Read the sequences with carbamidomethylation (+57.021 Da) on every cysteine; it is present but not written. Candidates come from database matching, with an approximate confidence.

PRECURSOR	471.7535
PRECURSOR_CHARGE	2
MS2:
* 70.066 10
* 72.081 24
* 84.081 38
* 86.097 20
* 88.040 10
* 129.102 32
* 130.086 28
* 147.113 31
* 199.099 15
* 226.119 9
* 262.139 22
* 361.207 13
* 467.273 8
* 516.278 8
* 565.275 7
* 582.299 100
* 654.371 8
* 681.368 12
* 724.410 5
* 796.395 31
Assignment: (+26.02)-RGNLDVDK (75%); alternatively none of these (25%)
Observed mass: 941.492 Da
Ion assignments:
582.299 → b5
84.081 → imm(K-NH3)
129.102 → y1-H2O
796.395 → b7
147.113 → y1
130.086 → y1-NH3
72.081 → imm(V)
262.139 → y2
86.097 → imm(L/I)
361.207 → y3
681.368 → b6
88.040 → imm(D)
467.273 → b4
565.275 → b5-NH3

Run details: The sample comes from Rattus norvegicus. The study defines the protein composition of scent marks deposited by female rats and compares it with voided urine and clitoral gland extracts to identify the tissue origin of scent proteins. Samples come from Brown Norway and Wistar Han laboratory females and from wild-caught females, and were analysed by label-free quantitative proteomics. Protein digestion was performed with trypsin.